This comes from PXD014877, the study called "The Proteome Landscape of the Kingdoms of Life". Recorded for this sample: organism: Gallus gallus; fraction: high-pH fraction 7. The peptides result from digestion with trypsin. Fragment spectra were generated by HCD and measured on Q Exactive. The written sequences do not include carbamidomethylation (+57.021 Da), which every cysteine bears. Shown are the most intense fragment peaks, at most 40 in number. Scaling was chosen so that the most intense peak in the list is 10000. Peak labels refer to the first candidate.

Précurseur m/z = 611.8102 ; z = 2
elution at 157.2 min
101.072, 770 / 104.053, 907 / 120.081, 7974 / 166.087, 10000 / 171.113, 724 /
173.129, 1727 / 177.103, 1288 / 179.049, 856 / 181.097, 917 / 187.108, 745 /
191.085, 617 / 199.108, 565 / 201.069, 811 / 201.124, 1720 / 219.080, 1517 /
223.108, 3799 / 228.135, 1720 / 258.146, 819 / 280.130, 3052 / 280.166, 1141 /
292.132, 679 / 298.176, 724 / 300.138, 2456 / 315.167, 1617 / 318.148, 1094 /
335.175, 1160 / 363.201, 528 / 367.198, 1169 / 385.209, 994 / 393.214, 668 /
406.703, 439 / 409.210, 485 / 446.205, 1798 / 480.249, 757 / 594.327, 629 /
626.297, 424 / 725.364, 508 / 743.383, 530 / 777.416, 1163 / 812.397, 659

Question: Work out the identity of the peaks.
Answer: 166.087 [y1]; 223.108 [y2]; 280.130 [y3]; 393.214 [y4]; 480.249 [y5]; 777.416 [y8]; 219.080 [b2]; 318.148 [b3]; 446.205 [b4]; 743.383 [b7]; 201.069 [b2-H2O]; 300.138 [b3-H2O]; 626.297 [b6-H2O]; 725.364 [b7-H2O]; 812.397 [b8-H2O]; 191.085 [a2]; 171.113 [int. LG]; 173.129 [int. TV-CO]; 181.097 [int. PT-H2O]; 187.108 [int. SV]; 199.108 [int. PT]; 201.124 [int. TV]; 228.135 [int. VQ]; 258.146 [int. SLG]; 280.166 [int. PTV-H2O]; 298.176 [int. PTV]; 315.167 [int. SVQ]; 385.209 [int. PTVS]; 101.072 [Imm-Q]; 104.053 [Imm-M]; 120.081 [Imm-F]

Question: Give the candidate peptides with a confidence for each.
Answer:
1. MSVQPTVSLGGF - 99%

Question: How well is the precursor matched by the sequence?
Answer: Error in ppm: -0.4 (calculated m/z 611.8105).

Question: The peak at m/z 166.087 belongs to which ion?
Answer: The signal at m/z 166.087 is annotated y1: the last residue (F), charge 1+.

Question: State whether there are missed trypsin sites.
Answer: Missed sites: 0.